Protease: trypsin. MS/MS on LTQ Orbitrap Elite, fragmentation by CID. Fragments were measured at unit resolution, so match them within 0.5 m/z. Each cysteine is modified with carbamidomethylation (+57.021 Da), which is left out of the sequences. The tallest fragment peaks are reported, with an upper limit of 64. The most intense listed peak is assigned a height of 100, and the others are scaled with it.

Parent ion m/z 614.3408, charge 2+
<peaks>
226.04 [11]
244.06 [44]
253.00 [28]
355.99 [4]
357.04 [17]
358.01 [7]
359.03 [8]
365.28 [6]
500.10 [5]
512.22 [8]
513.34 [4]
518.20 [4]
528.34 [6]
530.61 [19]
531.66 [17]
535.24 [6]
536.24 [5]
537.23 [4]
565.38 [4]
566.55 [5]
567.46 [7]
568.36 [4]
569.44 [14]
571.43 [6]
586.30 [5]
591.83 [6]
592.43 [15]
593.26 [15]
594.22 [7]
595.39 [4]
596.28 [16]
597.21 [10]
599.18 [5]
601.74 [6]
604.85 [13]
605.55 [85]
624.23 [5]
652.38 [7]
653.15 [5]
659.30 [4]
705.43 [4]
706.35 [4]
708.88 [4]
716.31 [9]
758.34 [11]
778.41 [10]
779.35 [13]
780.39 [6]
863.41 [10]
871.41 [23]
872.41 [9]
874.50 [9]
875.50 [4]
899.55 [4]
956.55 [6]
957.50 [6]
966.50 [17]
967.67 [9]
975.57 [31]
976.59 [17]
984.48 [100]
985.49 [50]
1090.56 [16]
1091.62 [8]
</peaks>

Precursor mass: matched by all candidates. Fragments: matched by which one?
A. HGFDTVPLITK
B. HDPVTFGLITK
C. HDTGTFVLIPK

Answer: C
Ion types: b and y; matched: 2 for A, 5 for B and 14 for C.

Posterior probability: 0.99
Marked peaks: y2-H2O (226.04); y2 (244.06); b2 (253.00); y6(2+) (359.03); b5 (512.22); y5 (569.44); p-H2O(2+) (605.55); b6 (659.30); y6 (716.31); b7 (758.34); b8 (871.41); b8 iso1 (872.41); y8 (874.50); y8 iso1 (875.50); a9 (956.55); b9-H2O (966.50); b9-H2O iso1 (967.67); y9 (975.57); y9 iso1 (976.59); b9 (984.48); b9 iso1 (985.49); y10 (1090.56); y10 iso1 (1091.62)